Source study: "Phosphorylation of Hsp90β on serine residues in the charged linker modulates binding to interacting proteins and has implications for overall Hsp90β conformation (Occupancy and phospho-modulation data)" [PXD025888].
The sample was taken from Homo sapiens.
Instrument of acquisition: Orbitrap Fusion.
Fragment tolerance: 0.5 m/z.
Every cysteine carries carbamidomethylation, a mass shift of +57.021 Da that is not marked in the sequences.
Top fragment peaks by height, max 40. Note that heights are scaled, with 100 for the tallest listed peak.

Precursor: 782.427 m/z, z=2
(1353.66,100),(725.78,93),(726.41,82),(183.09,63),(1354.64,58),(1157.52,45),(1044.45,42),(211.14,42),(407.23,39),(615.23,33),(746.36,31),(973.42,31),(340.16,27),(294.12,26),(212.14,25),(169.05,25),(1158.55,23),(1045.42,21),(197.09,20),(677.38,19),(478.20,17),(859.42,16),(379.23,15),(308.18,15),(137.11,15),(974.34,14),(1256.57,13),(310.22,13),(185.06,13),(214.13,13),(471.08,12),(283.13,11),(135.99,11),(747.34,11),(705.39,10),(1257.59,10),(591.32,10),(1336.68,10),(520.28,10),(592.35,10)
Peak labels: 212.14 (y_2 +GK(+8)), 283.13 (y_3 +A), 340.16 (y_4 +G), 471.08 (y_5 +M), 615.23 (y_7 +GS), 746.36 (y_8 +M), 859.42 (y_9 +L), 973.42 (y_10 +N), 1044.45 (y_11 +A), 1157.52 (y_12 +L), 1256.57 (y_13 +V), 1353.66 (y_14 +P), 725.78 (y_15++ +P), 211.14 (b_2 +LP), 308.18 (b_3 +P), 407.23 (b_4 +V), 520.28 (b_5 +L), 591.32 (b_6 +A), 705.39 (b_7 +N), 137.11 (y_1-H2O), 478.20 (y_10-H2O++), 1336.68 (y_14-NH3), 183.09 (a_2), 379.23 (a_4), 677.38 (a_7 or y_14++), 747.34 (y_8 13C), 974.34 (y_10 13C), 1045.42 (y_11 13C), 1158.55 (y_12 13C), 1257.59 (y_13 13C), 1354.64 (y_14 13C)
Best match: LPPVLANLMGSMGAGK(+8)
How sure: high, 99%
Chemical formula: C62[13C]6H118N16[15N]2O19S2; Calculated monoisotopic mass: 1562.8404 Da; Observed mass: 1562.839 Da; Order not shown by the fragments: G10-S11, G15-K16